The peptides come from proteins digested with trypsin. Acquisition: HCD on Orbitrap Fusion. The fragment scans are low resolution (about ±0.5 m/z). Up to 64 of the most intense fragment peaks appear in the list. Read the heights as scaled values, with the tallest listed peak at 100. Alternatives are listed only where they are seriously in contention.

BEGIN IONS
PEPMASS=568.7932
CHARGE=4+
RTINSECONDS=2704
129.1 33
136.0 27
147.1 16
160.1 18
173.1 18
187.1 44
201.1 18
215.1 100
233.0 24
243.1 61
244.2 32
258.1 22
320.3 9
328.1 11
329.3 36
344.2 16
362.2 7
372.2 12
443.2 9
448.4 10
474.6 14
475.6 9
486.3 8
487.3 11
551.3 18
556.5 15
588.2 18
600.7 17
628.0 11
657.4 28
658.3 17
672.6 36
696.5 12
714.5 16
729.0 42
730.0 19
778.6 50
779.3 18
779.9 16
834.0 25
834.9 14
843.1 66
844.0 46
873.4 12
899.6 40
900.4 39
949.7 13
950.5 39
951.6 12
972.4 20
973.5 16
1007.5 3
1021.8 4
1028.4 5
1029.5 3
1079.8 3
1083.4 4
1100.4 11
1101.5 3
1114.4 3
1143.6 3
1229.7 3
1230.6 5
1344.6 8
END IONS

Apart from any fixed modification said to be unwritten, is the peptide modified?
Modifications to report: none.

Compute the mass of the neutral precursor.
It comes to 2271.144 Da, via (m/z − 1.00728) × 4.

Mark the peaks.
- a2, 215.1
- y15 2+, 843.1
- b2, 243.1
- y14 2+, 778.6
- y13 2+, 729.0
- y16 2+, 899.6
- y12 2+, 672.6
- y6 2+, 329.3
- y6, 657.4
- y15-H2O 2+, 834.0
- y3-NH3, 258.1
- y9, 972.4
- b5, 588.2
- y1, 147.1
- y9 isotope, 973.5
- b15 2+, 873.4
- y4, 372.2
- y10, 1100.4
- y13 3+, 486.3
- y10-NH3, 1083.4
- y10 isotope, 1101.5
- y11, 1229.7
- y19 2+, 1079.8

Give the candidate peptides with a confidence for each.
IEMTLEVLNEKEADERPAGK - 99%